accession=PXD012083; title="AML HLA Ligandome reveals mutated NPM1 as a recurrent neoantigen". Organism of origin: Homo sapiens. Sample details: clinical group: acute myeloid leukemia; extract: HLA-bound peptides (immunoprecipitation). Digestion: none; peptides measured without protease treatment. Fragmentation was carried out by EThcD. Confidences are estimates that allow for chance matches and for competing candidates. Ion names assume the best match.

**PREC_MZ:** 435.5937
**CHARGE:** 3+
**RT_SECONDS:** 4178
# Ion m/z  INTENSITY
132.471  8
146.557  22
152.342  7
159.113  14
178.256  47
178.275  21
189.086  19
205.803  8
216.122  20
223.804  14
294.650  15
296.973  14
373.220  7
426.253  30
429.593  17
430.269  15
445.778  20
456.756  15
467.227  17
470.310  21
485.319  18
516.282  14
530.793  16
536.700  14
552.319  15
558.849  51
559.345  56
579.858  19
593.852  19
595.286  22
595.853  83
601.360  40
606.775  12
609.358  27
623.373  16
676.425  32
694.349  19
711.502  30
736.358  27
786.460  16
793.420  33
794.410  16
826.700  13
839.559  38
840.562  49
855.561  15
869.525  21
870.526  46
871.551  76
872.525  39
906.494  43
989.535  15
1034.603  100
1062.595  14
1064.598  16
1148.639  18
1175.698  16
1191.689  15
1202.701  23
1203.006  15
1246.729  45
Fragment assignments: {"855.561": "y7", "485.319": "y8^2 +N", "558.849": "y9^2 +F", "711.502": "z6", "839.559": "z7 +Q", "601.360": "z10^2 +TFN", "189.086": "b2 +ST", "467.227": "c4", "595.286": "c5 +Q", "694.349": "c6 +V", "793.420": "c7 +V", "906.494": "c8 +L", "1034.603": "c9 +K", "595.853": "c10^2 +R", "840.562": "z7+H", "429.593": "parent-H2O^3"}
Top candidate: STFNQVVLKRL, very high
Modifications: none; Formula: C59H101N17O16; Calculated monoisotopic mass: 1303.7612 Da; Explained intensity: 38%; Bonds covered: 10 of 10; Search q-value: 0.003; Species: Homo sapiens; Residues the ladder does not order: none